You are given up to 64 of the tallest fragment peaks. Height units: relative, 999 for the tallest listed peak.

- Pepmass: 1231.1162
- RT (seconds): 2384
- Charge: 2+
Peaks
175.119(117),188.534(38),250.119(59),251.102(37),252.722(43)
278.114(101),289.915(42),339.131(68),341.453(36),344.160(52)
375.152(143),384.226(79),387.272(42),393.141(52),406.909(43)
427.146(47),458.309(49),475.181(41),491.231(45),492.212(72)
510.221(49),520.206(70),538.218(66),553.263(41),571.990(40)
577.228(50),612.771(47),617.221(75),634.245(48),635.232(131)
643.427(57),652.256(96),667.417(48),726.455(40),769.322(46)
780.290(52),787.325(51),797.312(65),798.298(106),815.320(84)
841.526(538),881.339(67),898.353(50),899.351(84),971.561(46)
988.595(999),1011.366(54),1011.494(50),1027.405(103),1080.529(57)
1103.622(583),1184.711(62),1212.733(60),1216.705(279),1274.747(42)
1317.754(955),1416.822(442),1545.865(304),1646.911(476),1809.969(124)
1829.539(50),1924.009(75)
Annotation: 175.119 -> y1+ | 250.119 -> internal-YN-CO | 278.114 -> internal-YN | 375.152 -> b4+ | 384.226 -> internal-PTK(cam) | 387.272 -> y3+ | 393.141 -> internal-DYN | 458.309 -> y4+ | 510.221 -> a5+ | 520.206 -> b5-H2O+ | 538.218 -> b5+ | 634.245 -> b6-H2O+ | 635.232 -> b6-NH3+ | 643.427 -> y5+ | 652.256 -> b6+ | 667.417 -> internal-PTK(cam)ALV | 787.325 -> a7+ | 797.312 -> b7-H2O+ | 798.298 -> b7-NH3+ | 815.320 -> b7+ | 841.526 -> y7+ | 898.353 -> b8-H2O+ | 899.351 -> b8-NH3+ | 971.561 -> y8-NH3+ | 988.595 -> y8+ | 1027.405 -> b9-H2O+ | 1103.622 -> y9+ | 1216.705 -> y10+ | 1317.754 -> y11+ | 1416.822 -> y12+ | 1545.865 -> y13+ | 1646.911 -> y14+ | 1809.969 -> y15+ | 1924.009 -> y16+
Potential peptides:
1. TGTDYNYTEVTIDFPTK(cam)ALVR [90%]
Formula: C110H169N27O37; Precursor mass error: +0.2 ppm; Matched intensity: 82%; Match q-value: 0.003; Protein match: Hypothetical lipoprotein (Fjoh_5006, A5F9W8); Location: 184-204; Taxon: Flavobacterium johnsoniae; Precursor neutral mass: 2460.218 Da; Residues whose order the peaks leave open: T1-D4, P15-T16, L19-V20

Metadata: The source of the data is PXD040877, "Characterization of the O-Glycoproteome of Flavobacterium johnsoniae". Sample organism: Flavobacterium johnsoniae UW101. Sample details: strain: UW101; extract: SDS-PAGE gel bands, trypsin digest. The proteins had been digested by trypsin. The instrument in this experiment was Orbitrap Fusion Lumos.